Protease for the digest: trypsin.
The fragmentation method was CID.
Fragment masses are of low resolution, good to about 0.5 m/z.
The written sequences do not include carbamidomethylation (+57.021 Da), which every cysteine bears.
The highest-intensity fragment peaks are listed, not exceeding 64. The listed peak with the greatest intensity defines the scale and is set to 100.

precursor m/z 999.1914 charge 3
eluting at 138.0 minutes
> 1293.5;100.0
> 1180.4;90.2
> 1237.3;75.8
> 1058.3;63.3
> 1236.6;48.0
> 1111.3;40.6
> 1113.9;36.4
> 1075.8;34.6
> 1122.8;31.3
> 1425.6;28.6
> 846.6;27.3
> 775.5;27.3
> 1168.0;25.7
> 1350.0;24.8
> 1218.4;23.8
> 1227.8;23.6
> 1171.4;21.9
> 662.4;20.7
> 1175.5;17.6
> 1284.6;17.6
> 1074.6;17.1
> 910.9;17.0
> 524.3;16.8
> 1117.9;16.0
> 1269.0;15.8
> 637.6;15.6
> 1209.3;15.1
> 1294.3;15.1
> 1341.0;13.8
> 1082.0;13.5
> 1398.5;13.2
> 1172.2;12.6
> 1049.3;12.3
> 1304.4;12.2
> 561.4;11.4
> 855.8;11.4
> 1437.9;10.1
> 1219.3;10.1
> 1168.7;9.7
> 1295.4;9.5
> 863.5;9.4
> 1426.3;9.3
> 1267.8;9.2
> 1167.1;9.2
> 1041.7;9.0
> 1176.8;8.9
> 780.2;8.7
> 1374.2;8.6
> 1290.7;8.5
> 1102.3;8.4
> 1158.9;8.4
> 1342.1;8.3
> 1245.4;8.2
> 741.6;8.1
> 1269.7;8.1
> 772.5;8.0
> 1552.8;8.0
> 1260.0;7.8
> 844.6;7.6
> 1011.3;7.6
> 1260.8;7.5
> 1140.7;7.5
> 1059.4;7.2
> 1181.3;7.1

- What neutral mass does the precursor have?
  2994.552 Da, from (m/z − 1.00728) × 3.

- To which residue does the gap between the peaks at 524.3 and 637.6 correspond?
  Spacing 113.3 -> leucine or isoleucine (L/I), residue mass 113.1.

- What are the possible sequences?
  SPLLLLDEPTNHLDFDTVEALTTALEK (near certain, 99%)

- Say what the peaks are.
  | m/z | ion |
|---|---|
| 561.4 | y5 |
| 662.4 | y6 |
| 775.5 | y7 |
| 846.6 | y8 |
| 1074.6 | y10 |
| 1290.7 | y12 |
| 1437.9 | y13 |
| 1552.8 | y14 |
| 1058.3 | y19++ |
| 1122.8 | y20++ |
| 1180.4 | y21++ |
| 1236.6 | y22++ |
| 1293.5 | y23++ |
| 1350.0 | y24++ |
| 524.3 | b5 |
| 637.6 | b6 |
| 780.2 | b14++ |
| 910.9 | b16++ |
| 1011.3 | b18++ |
| 1075.8 | b19++ |
| 1111.3 | b20++ |
| 1218.4 | b22++ |
| 1269.0 | b23++ |
| 1304.4 | b24++ |
| 1425.6 | b26++ |
| 863.5 | b8-H2O |
| 844.6 | b15-H2O++ |
| 1102.3 | b20-H2O++ |
| 1209.3 | b22-H2O++ |

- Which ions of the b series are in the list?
  b5, b6, b14, b16, b18, b19, b20, b22, b23, b24 and b26.

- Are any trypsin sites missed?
  Zero missed sites.

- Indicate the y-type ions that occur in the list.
  y5, y6, y7, y8, y10, y12, y13, y14, y19, y20, y21, y22, y23 and y24.